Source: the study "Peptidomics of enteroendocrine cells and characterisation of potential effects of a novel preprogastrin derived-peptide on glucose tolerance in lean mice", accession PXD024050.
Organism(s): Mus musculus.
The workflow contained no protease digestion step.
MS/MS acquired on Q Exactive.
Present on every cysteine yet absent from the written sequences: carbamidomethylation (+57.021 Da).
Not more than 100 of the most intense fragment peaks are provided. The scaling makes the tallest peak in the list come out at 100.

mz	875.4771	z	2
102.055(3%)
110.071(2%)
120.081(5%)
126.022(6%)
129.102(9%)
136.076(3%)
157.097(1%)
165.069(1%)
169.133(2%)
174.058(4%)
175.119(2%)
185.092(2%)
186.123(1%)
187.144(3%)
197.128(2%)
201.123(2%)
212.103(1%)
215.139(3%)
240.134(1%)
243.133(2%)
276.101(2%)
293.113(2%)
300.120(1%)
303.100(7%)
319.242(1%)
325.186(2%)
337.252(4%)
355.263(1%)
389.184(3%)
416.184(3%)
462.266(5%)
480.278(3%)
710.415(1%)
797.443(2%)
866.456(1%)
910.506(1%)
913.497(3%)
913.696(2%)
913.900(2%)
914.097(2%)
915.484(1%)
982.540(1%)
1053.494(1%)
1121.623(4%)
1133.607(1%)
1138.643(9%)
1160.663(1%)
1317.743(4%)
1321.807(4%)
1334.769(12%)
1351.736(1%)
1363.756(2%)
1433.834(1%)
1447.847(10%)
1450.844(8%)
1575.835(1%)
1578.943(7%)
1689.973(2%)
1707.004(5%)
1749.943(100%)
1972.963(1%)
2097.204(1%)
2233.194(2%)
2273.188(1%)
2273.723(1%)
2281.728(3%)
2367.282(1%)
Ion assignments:
175.119 → y(1) +R
1138.643 → y(9)
1334.769 → y(11) +PV
1447.847 → y(12) +I
174.058 → b(1) +(ac)-M
303.100 → b(2) +E
416.184 → b(3) +I
1575.835 → b(13)
797.443 → y(6)-NH3
1121.623 → y(9)-NH3
1317.743 → y(11)-NH3
1749.943 → precursor
325.186 → int PVQ
102.055 → imm. E
Rank 1: (ac)-MEIPVPVQPSWLRR [90%]
Error: +0.0 ppm | Intensity explained: 56% | Bonds covered: 5 of 13 | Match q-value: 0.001 | Protein: Heat shock protein beta-6 (Hspb6, Q5EBG6) | Organism: Mus musculus